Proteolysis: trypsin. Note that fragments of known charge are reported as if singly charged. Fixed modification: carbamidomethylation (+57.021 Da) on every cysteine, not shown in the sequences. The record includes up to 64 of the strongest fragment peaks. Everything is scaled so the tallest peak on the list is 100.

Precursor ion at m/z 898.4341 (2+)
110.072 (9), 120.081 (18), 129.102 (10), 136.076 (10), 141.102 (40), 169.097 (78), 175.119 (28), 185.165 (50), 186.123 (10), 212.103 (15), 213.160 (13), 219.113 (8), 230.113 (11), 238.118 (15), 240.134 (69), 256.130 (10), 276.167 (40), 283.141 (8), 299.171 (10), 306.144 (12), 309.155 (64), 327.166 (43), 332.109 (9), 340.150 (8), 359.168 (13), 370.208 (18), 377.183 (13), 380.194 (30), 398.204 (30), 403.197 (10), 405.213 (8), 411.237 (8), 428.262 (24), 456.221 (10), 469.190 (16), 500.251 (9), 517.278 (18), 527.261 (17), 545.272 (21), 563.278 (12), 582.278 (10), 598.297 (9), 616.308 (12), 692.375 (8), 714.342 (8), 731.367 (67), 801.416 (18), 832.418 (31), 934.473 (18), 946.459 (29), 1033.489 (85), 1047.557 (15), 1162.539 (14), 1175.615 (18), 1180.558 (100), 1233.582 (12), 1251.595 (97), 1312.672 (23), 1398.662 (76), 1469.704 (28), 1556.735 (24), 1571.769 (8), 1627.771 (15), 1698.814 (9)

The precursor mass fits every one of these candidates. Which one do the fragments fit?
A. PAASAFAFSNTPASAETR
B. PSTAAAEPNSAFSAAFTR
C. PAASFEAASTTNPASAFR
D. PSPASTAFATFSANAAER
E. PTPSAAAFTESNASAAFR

A fits best. Matched b and y ions: 22 for A, 3 for B, 8 for C, 2 for D and 3 for E.

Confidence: 99%
Peak annotations: 120.08: imm(F) | 141.10: a2 | 169.10: b2 | 175.12: y1 | 212.10: int AAS-H2O | 219.11: int AF | 230.11: int AAS | 238.12: int PAS-H2O | 240.13: b3 | 256.13: int PAS | 276.17: y2 | 299.17: a4 | 306.14: int SAF | 309.16: b4-H2O | 327.17: b4 | 370.21: a5 | 377.18: int ASAF | 380.19: b5-H2O | 398.20: b5 | 405.21: y3 | 517.28: a6 | 527.26: b6-H2O | 545.27: b6 | 563.28: y5 | 598.30: b7-H2O | 616.31: b7 | 714.34: y7-NH3 | 731.37: y7 | 832.42: y8 | 946.46: y9 | 1033.49: y10 | 1180.56: y11 | 1233.58: b13 | 1251.60: y12 | 1398.66: y13 | 1469.70: y14 | 1556.74: y15 | 1627.77: y16 | 1698.81: y17